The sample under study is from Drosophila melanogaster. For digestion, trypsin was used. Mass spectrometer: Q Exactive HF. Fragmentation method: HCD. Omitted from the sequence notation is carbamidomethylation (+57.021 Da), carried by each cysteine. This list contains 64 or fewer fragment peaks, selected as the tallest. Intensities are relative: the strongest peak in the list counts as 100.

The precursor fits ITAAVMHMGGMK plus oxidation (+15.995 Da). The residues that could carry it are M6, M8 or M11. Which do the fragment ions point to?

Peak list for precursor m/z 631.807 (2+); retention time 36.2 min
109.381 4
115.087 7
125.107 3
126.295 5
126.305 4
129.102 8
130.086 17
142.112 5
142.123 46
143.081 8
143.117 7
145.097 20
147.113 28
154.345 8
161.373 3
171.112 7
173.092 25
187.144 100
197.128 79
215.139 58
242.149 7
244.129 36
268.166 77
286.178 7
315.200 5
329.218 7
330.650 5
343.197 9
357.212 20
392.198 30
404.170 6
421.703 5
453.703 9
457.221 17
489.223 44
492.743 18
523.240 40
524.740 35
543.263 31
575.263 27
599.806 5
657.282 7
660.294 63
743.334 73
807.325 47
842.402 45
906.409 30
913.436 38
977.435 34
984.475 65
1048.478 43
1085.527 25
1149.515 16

It sits on M6: ITAAVM[+15.9949]HMGGMK. The ions y6++ at 330.650, y5 at 523.240 and y6 at 660.294 fit M6 and not M8. On the basis of y4 at 392.198, y5 at 523.240 and y6 at 660.294, the site that fits is M6, not M11.

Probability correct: 99%
Peak assignments: 115.09 -> int(AA-CO) | 129.10 -> y1-H2O | 130.09 -> y1-NH3 | 143.08 -> int(AA) | 143.12 -> int(AV-CO) | 145.10 -> int(TA-CO) | 147.11 -> y1 | 171.11 -> int(AV) | 173.09 -> int(TA) | 187.14 -> a2 | 197.13 -> b2-H2O | 215.14 -> b2 | 242.15 -> int(AAV) | 244.13 -> int(TAA) | 268.17 -> b3-H2O | 286.18 -> b3 | 329.22 -> a4 | 330.65 -> y6++ | 343.20 -> int(TAAV) | 357.21 -> b4 | 392.20 -> y4 | 404.17 -> y7++ | 421.70 -> y8-CH4SO++ | 453.70 -> y8++ | 457.22 -> y9-CH4SO++ | 489.22 -> y9++ | 492.74 -> y10-CH4SO++ | 523.24 -> y5 | 524.74 -> y10++ | 543.26 -> y11-CH4SO++ | 575.26 -> y11++ | 599.81 -> parent-CH4SO++ | 660.29 -> y6 | 743.33 -> y7-CH4SO | 807.33 -> y7 | 842.40 -> y8-CH4SO | 906.41 -> y8 | 913.44 -> y9-CH4SO | 977.44 -> y9 | 984.48 -> y10-CH4SO | 1048.48 -> y10 | 1085.53 -> y11-CH4SO | 1149.52 -> y11